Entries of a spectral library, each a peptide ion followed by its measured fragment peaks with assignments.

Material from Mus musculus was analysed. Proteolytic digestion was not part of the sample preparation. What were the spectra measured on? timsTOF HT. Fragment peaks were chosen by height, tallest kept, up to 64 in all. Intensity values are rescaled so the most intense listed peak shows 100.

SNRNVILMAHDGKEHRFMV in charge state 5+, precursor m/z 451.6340
209.106: 14
283.137: 13
334.165: 12
334.844: 11
341.154: 17 (b3-NH3)
358.181: 13 (b3)
370.228: 19
388.170: 22
419.203: 21 (y10³⁺)
421.540: 12
427.213: 16
442.885: 14 (y11³⁺)
443.547: 15
443.554: 17
444.229: 43 (a4)
455.199: 17 (b4-NH3)
455.206: 15
462.443: 15
465.998: 17
466.729: 20
467.238: 12
472.229: 76 (b4)
474.221: 15
474.884: 15
477.132: 11
486.571: 36 (y12³⁺)
502.254: 14 (y8²⁺)
502.585: 16
511.258: 12
512.198: 16
512.913: 14
514.779: 12
524.594: 34
526.270: 11
532.764: 16
532.776: 14
543.306: 46
547.951: 15
550.771: 16 (y9-H2O²⁺)
554.276: 16 (b5-NH3)
554.289: 16
559.772: 12 (y9²⁺)
559.784: 13
571.295: 93 (b5)
573.932: 13
588.974: 12
628.283: 17
628.304: 100 (y10²⁺)
632.800: 11
648.348: 14
655.324: 30
663.826: 71 (y11²⁺)
679.804: 19
689.354: 46 (y5)
700.337: 11
713.843: 28
720.845: 11
729.345: 75 (y12²⁺)
734.833: 12
786.877: 11
786.888: 11
787.883: 11
818.389: 18 (y6)
1003.521: 19 (y8)
Confidence: firm

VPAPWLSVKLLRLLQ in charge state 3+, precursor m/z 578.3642
256.141: 6
280.169: 7
284.141: 6
348.225: 5
355.181: 6
397.219: 6
398.202: 7
398.230: 6
411.783: 6
442.309: 9 (y7²⁺)
489.312: 31 (y12³⁺)
489.655: 7
496.988: 10
501.964: 9
512.469: 5
513.328: 7
515.306: 7
527.323: 8
529.354: 6 (y4)
534.306: 6
537.315: 8
542.973: 6
543.544: 5
545.345: 71 (y14³⁺)
545.694: 7
546.023: 13
551.915: 5
572.679: 6
591.897: 12 (y10²⁺)
592.406: 5
592.413: 6
604.290: 6
619.354: 7
642.423: 11 (y5)
646.134: 6
650.391: 5
660.430: 18
665.358: 6
677.342: 5
684.943: 20 (y11²⁺)
689.421: 6
699.352: 7
708.871: 5
724.459: 5 (y12-H2O²⁺)
733.466: 100 (y12²⁺)
733.967: 100 (y12²⁺ 13C)
734.981: 6
750.267: 5
755.510: 15 (y6)
768.980: 32 (y13²⁺)
768.999: 8
769.464: 6
769.489: 42
770.481: 6
797.711: 6
817.513: 34 (y14²⁺)
818.011: 44 (y14²⁺ 13C)
818.991: 6
821.789: 7
831.495: 8
884.612: 6
1031.567: 5
1049.553: 9
1069.705: 12 (y9)
Confidence: firm

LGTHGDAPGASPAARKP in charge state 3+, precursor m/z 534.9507
320.200: 28 (y6²⁺)
331.162: 3
332.649: 4
332.701: 3
363.716: 19 (y7²⁺)
364.714: 3
376.689: 3
379.205: 5
381.150: 6 (internal-HGDA)
381.226: 4 (a4)
382.673: 7
402.704: 4
403.693: 12 (b9²⁺)
409.220: 4 (b4)
413.259: 4
419.239: 6 (y9-NH3²⁺)
424.701: 4
432.740: 4
439.209: 7 (b10²⁺)
440.251: 4
447.209: 9
466.240: 7 (b5)
470.241: 3
471.307: 31 (y4)
475.220: 3
476.273: 8 (y10²⁺)
482.197: 8
483.258: 3
496.591: 3
503.744: 3
505.282: 4
507.309: 4
522.941: 4
524.327: 8 (internal-PAARK)
528.949: 6 (parent-H2O³⁺)
542.344: 48 (y5)
563.256: 4 (b6-H2O)
581.267: 10 (b6)
608.321: 3
612.367: 4
624.311: 6 (a7)
634.294: 6 (b7-H2O)
639.395: 100 (y6)
639.422: 3
647.026: 4
652.307: 67 (b7)
653.299: 3
653.336: 4
666.347: 4 (y14²⁺)
666.850: 4 (y14²⁺ 13C)
678.313: 4
726.430: 22 (y7)
727.423: 5
764.321: 4
765.331: 7
798.463: 3
806.379: 18 (b9)
806.404: 5
854.493: 4 (y9)
877.416: 4 (b10)
877.429: 7
878.421: 5
946.462: 4
964.446: 4 (b11)
Confidence: firm

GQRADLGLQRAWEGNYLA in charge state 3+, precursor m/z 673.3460
203.136: 3 (y2)
341.669: 3
366.203: 4 (y3)
419.157: 3
466.898: 3
474.637: 4
503.942: 3
518.935: 3
520.410: 2
522.375: 3
528.249: 3 (b5)
529.305: 3
532.167: 3
536.619: 4
536.940: 5
548.307: 4 (b10²⁺)
551.613: 5
555.942: 3
583.259: 3
583.823: 8 (b11²⁺)
586.325: 3
590.969: 5
597.308: 5
605.970: 22
622.655: 4
627.004: 3
628.657: 5
632.357: 3
635.297: 3
635.742: 3
636.306: 3
643.517: 3
643.740: 3
645.992: 3
659.062: 3
663.179: 4
667.677: 3 (parent-NH3³⁺)
675.316: 3
676.686: 3
676.860: 9 (b12²⁺)
699.362: 4
703.403: 3
715.878: 3
741.387: 13 (b13²⁺)
741.886: 16 (b13²⁺ 13C)
746.998: 3
749.606: 3
764.382: 3
769.320: 3
769.894: 7 (b14²⁺)
818.422: 3
826.920: 75 (b15²⁺)
827.022: 3
842.370: 3
894.448: 7
899.880: 3
899.938: 5 (b16-NH3²⁺)
908.450: 100 (b16²⁺)
911.442: 3
913.139: 4
930.962: 3
965.008: 3 (b17²⁺)
965.498: 3
965.992: 4
Confidence: firm

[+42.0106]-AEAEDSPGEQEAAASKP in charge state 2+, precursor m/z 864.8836
199.069: 15
201.084: 14
215.098: 9 (a2)
243.096: 26 (b2)
243.107: 12
286.138: 8 (a3)
314.127: 8
314.135: 60 (b3)
316.116: 14 (internal-AED)
316.146: 8
316.228: 8
331.192: 9 (y3)
358.212: 8
367.170: 8
402.233: 100 (y4)
403.145: 9 (internal-AEDS)
409.139: 11
443.178: 32 (b4)
445.160: 16 (internal-EAED)
445.192: 12
446.155: 29
461.093: 10
473.271: 12 (y5)
474.279: 27
523.206: 9
532.183: 11
533.769: 11 (y11-H2O²⁺)
534.249: 15 (y11-NH3²⁺)
540.204: 13
542.771: 12 (y11²⁺)
544.316: 15 (y6)
545.315: 20
558.204: 20 (b5)
586.289: 9 (y12²⁺)
612.262: 12 (internal-PGEQEA)
641.785: 10
645.231: 11 (b6)
645.243: 33
646.230: 23
655.308: 12
669.295: 15
684.307: 8
699.868: 12
735.292: 15
745.333: 8
754.333: 10
801.404: 9 (y8)
801.417: 15
825.890: 10
841.369: 8
846.869: 9
867.162: 10
882.337: 8
886.374: 10
912.437: 9 (y9-H2O)
970.458: 9 (y10-NH3)
1084.521: 9
1084.532: 12 (y11)
1085.521: 41
1087.558: 8
1172.554: 10
1174.552: 10
1282.526: 15
1286.582: 20 (y13)
Confidence: firm